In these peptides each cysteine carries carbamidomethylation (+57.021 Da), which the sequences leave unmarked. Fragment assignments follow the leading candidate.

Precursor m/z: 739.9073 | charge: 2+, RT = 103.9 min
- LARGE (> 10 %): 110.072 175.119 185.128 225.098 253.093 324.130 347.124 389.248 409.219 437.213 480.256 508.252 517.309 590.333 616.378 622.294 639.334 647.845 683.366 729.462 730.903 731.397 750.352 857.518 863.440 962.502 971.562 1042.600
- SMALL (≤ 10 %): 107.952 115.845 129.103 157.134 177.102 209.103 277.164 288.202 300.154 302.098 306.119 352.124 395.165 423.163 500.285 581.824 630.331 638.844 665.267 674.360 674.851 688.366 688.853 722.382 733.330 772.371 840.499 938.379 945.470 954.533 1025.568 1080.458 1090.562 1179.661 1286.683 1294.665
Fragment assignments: 110.072 = imm H, 157.134 = a2, 175.119 = y1, 185.128 = b2, 209.103 = int(HA), 225.098 = int(DH-28), 253.093 = int(DH), 288.202 = y2, 300.154 = b3, 324.130 = int(ADH), 389.248 = y3, 395.165 = int(ADHA), 409.219 = a4, 437.213 = b4, 480.256 = a5, 500.285 = y4-17, 508.252 = b5, 517.309 = y4, 581.824 = y10-17^2, 590.333 = y10^2, 616.378 = y5, 622.294 = b6, 638.844 = y11-18^2, 639.334 = y11-17^2, 647.845 = y11^2, 674.360 = y12-18^2, 674.851 = y12-17^2, 683.366 = y12^2, 729.462 = y6, 730.903 = p-18^2, 731.397 = p-17^2, 733.330 = b7-17, 750.352 = b7, 840.499 = y7-17, 857.518 = y7, 863.440 = b8, 945.470 = b9-17, 954.533 = y8-17, 962.502 = b9, 971.562 = y8, 1025.568 = y9-17, 1042.600 = y9, 1090.562 = b10, 1179.661 = y10, 1286.683 = b12-18
Likeliest peptide: IADHANQLVQTIR
Match probability: 0.99
Lower-ranked matches: none
Mods: none
Theoretical neutral mass: 1477.8001 Da
Explained intensity: 90%
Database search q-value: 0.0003
Order not shown by the fragments: none

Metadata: Protease used: trypsin. Note that the data were acquired on Q Exactive with HCD fragmentation.